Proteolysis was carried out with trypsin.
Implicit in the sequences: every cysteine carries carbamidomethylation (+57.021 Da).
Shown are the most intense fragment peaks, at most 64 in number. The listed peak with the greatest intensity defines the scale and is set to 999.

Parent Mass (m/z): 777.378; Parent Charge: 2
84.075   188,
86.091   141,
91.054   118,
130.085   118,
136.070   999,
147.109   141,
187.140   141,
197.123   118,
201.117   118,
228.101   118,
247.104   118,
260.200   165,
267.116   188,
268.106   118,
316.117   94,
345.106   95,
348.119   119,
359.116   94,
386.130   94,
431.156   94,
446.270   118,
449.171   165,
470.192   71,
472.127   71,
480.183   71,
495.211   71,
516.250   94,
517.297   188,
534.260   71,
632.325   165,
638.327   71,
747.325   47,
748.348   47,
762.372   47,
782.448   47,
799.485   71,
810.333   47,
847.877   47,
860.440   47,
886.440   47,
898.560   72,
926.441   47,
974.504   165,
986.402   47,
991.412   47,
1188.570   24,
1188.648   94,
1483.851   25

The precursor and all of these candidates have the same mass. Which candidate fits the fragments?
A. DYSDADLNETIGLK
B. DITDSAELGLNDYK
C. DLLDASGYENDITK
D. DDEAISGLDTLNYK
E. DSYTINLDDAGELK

Answer: E

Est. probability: 99%
Peak labels: {"130.085": "y1-NH3", "147.109": "y1", "260.200": "y2", "348.119": "b3-H2O", "359.116": "internal-DDAG", "446.270": "y4", "449.171": "b4-H2O", "517.297": "y5", "632.325": "y6", "747.325": "y7", "860.440": "y8", "974.504": "y9", "1188.648": "y11"}